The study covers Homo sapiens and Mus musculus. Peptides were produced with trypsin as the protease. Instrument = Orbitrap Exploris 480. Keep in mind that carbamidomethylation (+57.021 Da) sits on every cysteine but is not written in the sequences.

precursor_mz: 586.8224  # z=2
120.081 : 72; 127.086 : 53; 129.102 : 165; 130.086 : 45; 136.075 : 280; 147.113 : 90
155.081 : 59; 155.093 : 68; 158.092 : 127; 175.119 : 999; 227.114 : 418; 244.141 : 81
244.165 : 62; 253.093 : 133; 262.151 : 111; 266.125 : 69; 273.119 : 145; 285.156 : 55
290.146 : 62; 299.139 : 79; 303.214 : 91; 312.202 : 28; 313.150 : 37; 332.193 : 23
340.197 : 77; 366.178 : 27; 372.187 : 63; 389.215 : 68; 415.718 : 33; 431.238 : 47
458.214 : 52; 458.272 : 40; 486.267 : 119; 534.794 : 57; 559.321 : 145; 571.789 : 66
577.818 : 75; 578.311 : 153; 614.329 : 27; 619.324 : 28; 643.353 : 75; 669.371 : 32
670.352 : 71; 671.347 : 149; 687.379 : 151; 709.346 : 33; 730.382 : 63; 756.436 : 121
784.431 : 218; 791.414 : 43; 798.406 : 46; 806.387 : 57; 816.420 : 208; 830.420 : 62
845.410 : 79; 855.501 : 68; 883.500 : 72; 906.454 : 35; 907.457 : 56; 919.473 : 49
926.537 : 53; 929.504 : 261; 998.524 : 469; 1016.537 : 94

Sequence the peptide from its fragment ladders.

For the precursor at m/z 586.8224 in charge state 2+, the neutral mass is 1171.630 Da.

The y-ion series, read from the C-terminus, with a start of 19.018 (water plus a proton):
y1 175.119: +156.101 = R
y2 290.146: +115.027 = D
y3 389.215: +99.069 = V
y5 559.321: +170.106 = a mass that would fit A + V, or G + L/I
y6 687.379: +128.058 = Q
y7 816.420: +129.041 = E
y8 929.504: +113.084 = L/I
Whole peptide (MH+) minus the last y ion: 243.13 = a mass that would fit D + K, or R + S

Starting from a proton (1.007), the b series reads from the N-terminus:
b2 244.141: +243.134 = a mass that would fit D + K, or R + S
b4 486.267: +242.126 = a mass that would fit E + L/I, or K + N
b5 614.329: +128.062 = Q
b6 671.347: +57.018 = G
b7 784.431: +113.084 = L/I
b8 883.500: +99.069 = V
b9 998.524: +115.024 = D
Mass difference, last b ion to MH+ minus H2O: 156.10 = R

Partial sequence: <243.134>LEQGLVDR. L is written for L/I.

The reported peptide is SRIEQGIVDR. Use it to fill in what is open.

SR weighs 243.133, for the gap of 243.134.
The peptide's calculated mass is 1171.631 Da.

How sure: 99%
Annotation: 158.092 (y1-NH3), 175.119 (y1), 227.114 (b2-NH3), 244.141 (b2), 273.119 (y2-NH3), 290.146 (y2), 340.197 (b3-NH3), 372.187 (y3-NH3), 389.215 (y3), 458.272 (a4), 486.267 (b4), 534.794 (y9-NH3²⁺), 559.321 (y5), 577.818 (parent-H2O²⁺), 578.311 (parent-NH3²⁺), 614.329 (b5), 643.353 (a6), 669.371 (y6-H2O), 670.352 (y6-NH3), 671.347 (b6), 687.379 (y6), 756.436 (a7), 784.431 (b7), 798.406 (y7-H2O), 816.420 (y7), 855.501 (a8), 883.500 (b8), 929.504 (y8), 998.524 (b9)